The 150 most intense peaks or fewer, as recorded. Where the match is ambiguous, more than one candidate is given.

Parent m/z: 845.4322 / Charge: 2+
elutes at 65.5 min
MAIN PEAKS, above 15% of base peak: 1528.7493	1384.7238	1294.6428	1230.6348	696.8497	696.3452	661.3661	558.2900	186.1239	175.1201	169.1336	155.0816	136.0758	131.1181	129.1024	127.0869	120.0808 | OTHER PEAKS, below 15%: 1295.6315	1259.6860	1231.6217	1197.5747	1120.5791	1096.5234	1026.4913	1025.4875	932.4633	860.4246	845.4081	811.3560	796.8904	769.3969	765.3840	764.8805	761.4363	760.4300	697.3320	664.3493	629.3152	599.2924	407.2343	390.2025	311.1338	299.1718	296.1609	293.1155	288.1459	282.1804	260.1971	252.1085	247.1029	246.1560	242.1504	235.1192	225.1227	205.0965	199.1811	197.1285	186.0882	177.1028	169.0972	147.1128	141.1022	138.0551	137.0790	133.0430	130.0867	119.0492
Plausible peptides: {"LQGPPTAEEVNFM[+15.9949]LK": "99%"}
Modified residues: oxidation on M13
Backbone bonds with an ion: 9 of 14
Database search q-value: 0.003
From protein: Glycerol-3-phosphate dehydrogenase [NAD(+)] (DPMN_078479, A0A9D4BQ97)
Location: 298-312
Organism: Dreissena polymorpha
Order taken from the database: L1-Q2, E8-F12
Explained peaks:
| m/z | ion |
|---|---|
| 147.1128 | y1 |
| 260.1971 | y2 |
| 407.2343 | y3 |
| 1025.4875 | y8 |
| 1096.5234 | y9 |
| 1197.5747 | y10 |
| 599.2924 | y10 2+ |
| 1294.6428 | y11 |
| 696.3452 | y12 2+ |
| 242.1504 | b2 |
| 299.1718 | b3 |
| 129.1024 | y1-H2O |
| 130.0867 | y1-NH3 |
| 390.2025 | y3-NH3 |
| 1230.6348 | y11-CH4SO |
| 664.3493 | y12-CH4SO 2+ |
| 225.1227 | b2-NH3 |
| 296.1609 | int(PPT) |
| 120.0808 | Imm-F |
| 696.8497 | y12 2+ M+1 |
| 1026.4913 | y8 M+1 |

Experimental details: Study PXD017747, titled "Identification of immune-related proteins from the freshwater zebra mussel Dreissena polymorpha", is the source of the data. Sample: Dreissena polymorpha. enzyme=trypsin. Data were collected on Q Exactive HF.